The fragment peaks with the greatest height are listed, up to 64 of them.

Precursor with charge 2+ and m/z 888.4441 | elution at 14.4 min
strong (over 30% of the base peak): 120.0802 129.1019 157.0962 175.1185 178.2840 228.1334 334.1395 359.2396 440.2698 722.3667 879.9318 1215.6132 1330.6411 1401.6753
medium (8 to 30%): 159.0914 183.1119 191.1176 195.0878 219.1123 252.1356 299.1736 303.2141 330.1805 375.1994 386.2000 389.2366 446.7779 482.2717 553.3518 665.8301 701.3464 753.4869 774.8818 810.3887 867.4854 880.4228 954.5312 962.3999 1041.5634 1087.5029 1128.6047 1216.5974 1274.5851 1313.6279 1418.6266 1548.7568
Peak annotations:
y2+: 303.2141
y3+: 440.2698
y4+: 553.3518
y6+: 867.4854
y7+: 954.5312
y8+: 1041.5634
y9+: 1128.6047
y10+: 1215.6132
y11+: 1330.6411
y11++: 665.8301
y12+: 1401.6753
y12++: 701.3464
y13+: 1548.7568
y13++: 774.8818
y14++: 810.3887
b2+: 157.0962
b3+: 228.1334
b4+: 375.1994
y11-NH3+: 1313.6279
a2+: 129.1019
precursor-NH3++: 879.9318
int. AF-CO: 191.1176
int. AF: 219.1123
int. FAD: 334.1395
immonium F: 120.0802
immonium W: 159.0914
Best match: GVAFADSSSSWQLHRK (prob. 99%)
Precursor error: -0.8 ppm
Matched intensity: 63%
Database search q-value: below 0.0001
Protein match: Steroid 17-alpha-hydroxylase/17,20 lyase (Cyp17a1, P27786)
Position in protein: 111-126
Measured neutral mass: 1774.874 Da

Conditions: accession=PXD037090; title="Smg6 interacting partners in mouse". This one is from Mus musculus. Experimental condition: material: chromatoid body from testis; genotype: Smg6 germ-cell conditional knockout (Ngn3-Cre); extract: DDX4 immunoprecipitation (chromatoid body isolation). The digesting enzyme was trypsin. For these measurements the instrument was LTQ Orbitrap Elite and fragmentation was done by HCD.